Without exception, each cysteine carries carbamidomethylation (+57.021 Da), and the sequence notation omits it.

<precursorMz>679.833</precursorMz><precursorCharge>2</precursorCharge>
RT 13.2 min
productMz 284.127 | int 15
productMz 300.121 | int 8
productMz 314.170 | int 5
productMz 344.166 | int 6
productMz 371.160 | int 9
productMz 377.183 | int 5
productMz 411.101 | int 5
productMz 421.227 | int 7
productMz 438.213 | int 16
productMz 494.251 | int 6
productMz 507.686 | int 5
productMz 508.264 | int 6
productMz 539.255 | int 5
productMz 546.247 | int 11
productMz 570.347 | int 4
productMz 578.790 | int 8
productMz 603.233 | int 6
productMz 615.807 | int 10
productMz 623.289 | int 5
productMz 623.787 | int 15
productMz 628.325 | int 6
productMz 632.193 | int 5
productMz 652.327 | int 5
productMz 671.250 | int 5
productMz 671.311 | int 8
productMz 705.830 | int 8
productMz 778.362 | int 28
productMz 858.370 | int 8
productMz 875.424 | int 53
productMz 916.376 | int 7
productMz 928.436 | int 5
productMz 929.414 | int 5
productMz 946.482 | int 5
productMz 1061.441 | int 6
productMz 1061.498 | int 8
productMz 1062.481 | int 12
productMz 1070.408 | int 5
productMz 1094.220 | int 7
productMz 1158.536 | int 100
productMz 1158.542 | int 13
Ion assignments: 1158.536 -> y12, 875.424 -> y9, 778.362 -> y8, 438.213 -> y9²⁺, 1061.498 -> y11, 300.121 -> internal SPD, 671.311 -> precursor-NH3²⁺, 623.289 -> y13²⁺, 928.436 -> y10-H2O, 652.327 -> b7
Ranking:
1) LSPDAPAEASTSGR	0.90
Elemental formula: C55H91N17O23
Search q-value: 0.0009
Source protein: Uncharacterized protein (CHLRE_02g077200v5, A0A2K3E093)
Residues: 33-46
Taxon: Chlamydomonas reinhardtii
Neutral mass: 1357.651 Da
Peptide ends: one end was not made by the enzyme
Residues the ladder does not order: D4-A5, E8-R14

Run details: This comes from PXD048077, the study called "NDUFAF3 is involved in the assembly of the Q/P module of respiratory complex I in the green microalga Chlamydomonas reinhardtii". The sample is from Chlamydomonas reinhardtii. The study asks how mitochondrial complex I, including the ferredoxin bridge and carbonic anhydrase domain, is assembled in Chlamydomonas reinhardtii, focusing on the assembly factor NDUFAF3. Mitochondria from a strain with C-terminally 3xFLAG-tagged NDUFAF3 were used for anti-FLAG immunoprecipitations, compared with wild-type mitochondria. Protein G immunoprecipitations with or without TYKY antibodies were also run, and interacting proteins were identified by mass spectrometry. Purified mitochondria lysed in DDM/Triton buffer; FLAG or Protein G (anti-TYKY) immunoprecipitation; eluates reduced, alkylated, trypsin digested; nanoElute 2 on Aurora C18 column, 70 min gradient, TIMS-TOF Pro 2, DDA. Sample conditions: material: purified mitochondria; extract: immunoprecipitation eluate. Cleaved with trypsin. Note that the instrument was Q Exactive.